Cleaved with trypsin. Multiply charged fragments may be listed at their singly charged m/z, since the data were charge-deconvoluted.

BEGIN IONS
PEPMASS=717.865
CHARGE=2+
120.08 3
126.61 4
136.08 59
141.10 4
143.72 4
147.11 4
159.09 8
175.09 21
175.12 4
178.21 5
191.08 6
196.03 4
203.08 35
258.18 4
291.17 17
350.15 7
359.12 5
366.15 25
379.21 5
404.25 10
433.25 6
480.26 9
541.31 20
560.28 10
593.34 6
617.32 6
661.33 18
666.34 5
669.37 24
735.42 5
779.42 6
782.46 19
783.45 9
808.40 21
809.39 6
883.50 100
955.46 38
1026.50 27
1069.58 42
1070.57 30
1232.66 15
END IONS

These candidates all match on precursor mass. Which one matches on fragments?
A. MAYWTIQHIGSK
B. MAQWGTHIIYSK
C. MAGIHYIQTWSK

A

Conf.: very strong, 99%
Marked peaks: 136.08: immonium Y, 147.11: y1, 159.09: immonium W, 175.09: a2, 203.08: b2, 291.17: y3, 350.15: YW internal, 366.15: b3, 379.21: IQH internal, 404.25: y4, 433.25: y8-H2O²⁺, 480.26: TIQH internal, 541.31: y5, 669.37: y6, 782.46: y7, 883.50: y8, 1069.58: y9, 1232.66: y10